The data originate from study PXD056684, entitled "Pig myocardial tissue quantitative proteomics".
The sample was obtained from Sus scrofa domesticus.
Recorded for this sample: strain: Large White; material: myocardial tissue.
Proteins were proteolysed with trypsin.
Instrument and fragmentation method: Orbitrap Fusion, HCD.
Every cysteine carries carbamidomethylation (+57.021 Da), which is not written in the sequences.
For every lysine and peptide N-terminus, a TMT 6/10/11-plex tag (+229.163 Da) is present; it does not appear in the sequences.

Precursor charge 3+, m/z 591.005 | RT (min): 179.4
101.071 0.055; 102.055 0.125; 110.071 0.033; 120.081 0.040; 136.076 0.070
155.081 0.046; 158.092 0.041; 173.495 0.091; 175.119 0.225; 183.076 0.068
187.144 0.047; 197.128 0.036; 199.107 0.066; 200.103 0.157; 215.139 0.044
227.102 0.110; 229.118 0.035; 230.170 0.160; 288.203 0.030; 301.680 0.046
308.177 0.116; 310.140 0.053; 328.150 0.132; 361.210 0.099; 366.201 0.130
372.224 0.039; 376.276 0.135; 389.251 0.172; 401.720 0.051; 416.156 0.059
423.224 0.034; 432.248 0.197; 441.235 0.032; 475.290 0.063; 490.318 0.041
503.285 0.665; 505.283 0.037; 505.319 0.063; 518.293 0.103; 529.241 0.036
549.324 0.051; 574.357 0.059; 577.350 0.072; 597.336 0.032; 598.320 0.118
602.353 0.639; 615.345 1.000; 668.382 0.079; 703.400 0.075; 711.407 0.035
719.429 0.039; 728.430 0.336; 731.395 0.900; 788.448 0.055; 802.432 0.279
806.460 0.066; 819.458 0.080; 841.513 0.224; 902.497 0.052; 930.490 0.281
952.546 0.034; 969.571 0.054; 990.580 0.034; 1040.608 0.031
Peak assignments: [(175.119, "y1 +R"), (288.203, "y2 +L"), (389.251, "y3 +T"), (518.293, "y4 +E"), (615.345, "y5 +P"), (308.177, "y5++"), (728.430, "y6 +L"), (841.513, "y7 +L"), (969.571, "y8 +Q"), (1040.608, "y9 +A"), (361.210, "b1 +M"), (432.248, "b2 +A"), (503.285, "b3 +A"), (602.353, "b4 +V"), (731.395, "b5 +E"), (802.432, "b6 +A"), (930.490, "b7 +Q"), (158.092, "y1-NH3"), (372.224, "y3-NH3"), (597.336, "y5-H2O"), (598.320, "y5-NH3"), (711.407, "y6-NH3"), (952.546, "y8-NH3"), (475.290, "a3"), (574.357, "a4"), (703.400, "a5"), (902.497, "a7"), (187.144, "TL-CO internal"), (197.128, "TL-H2O internal"), (199.107, "PE-CO internal"), (200.103, "AQ internal"), (215.139, "TL internal"), (227.102, "PE internal"), (229.118, "VE internal"), (310.140, "PET-H2O internal"), (328.150, "PET internal"), (441.235, "LPET internal"), (101.071, "immonium Q"), (102.055, "immonium E"), (230.170, "tag ion")]
First choice: MAAVEAQLLPETLR (99%)
Mods: only the fixed ones
Chemical formula: C75[13C]4H136N19[15N]O23S
Theoretical neutral mass: 1769.9912 Da
Matched intensity: 83%
Measured neutral mass: 1769.993 Da
Residues the ladder does not order: none